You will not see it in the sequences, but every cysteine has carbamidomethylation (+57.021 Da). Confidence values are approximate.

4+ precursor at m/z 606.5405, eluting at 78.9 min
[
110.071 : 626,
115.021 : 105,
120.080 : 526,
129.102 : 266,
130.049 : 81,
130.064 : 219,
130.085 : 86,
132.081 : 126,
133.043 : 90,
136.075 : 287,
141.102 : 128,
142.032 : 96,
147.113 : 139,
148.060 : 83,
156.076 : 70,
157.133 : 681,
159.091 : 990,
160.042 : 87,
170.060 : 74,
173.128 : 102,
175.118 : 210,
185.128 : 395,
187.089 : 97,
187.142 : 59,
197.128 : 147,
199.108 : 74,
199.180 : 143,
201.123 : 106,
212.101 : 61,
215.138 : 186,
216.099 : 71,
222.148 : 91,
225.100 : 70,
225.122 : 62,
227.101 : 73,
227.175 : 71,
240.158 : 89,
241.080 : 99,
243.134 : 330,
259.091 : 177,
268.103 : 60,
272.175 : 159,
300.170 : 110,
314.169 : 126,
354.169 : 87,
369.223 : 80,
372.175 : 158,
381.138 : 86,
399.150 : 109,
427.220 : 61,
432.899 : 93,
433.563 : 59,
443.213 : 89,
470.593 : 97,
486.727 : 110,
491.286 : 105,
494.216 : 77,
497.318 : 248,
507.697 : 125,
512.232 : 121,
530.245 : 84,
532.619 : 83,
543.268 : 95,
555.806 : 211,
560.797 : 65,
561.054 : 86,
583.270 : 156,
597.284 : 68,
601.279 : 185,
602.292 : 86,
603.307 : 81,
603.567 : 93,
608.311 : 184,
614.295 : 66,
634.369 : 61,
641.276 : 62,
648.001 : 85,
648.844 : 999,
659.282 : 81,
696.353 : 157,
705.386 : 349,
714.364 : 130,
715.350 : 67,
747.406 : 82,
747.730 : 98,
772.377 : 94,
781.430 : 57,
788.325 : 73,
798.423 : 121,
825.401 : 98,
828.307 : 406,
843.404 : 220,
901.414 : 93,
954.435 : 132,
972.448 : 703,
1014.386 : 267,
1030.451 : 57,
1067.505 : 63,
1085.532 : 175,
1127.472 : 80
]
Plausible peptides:
- [Carbamyl]-SHEGTSGEWIWESLFHPPRK, probability 0.30
Fragment assignments: imm(H) = 110.071 | imm(F) = 120.080 | y1-H2O = 129.102 | y1-NH3 = 130.085 | y1 = 147.113 | imm(W) = 159.091 | b2 = 268.103 | y10 3+ = 432.899 | y11 3+ = 470.593 | y8 2+ = 491.286 | y4 = 497.318 | b9 2+ = 507.697 | y12 3+ = 532.619 | y9 2+ = 555.806 | y5 = 634.369 | y10 2+ = 648.844 | y11 2+ = 705.386 | y12 2+ = 798.423 | b8 = 828.307 | b9 = 1014.386 | b10 = 1127.472

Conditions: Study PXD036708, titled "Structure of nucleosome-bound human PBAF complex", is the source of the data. The analysed material came from Homo sapiens. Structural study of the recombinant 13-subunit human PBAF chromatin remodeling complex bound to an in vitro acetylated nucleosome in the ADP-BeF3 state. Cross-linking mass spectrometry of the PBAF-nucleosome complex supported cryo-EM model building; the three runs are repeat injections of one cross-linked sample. Recorded for this sample: strain: Expi293F; material: purified recombinant PBAF complex bound to acetylated nucleosome; treatment: DSS cross-linking with ADP-BeF3. Peptides were generated by digestion with trypsin. Setup: Q Exactive, HCD.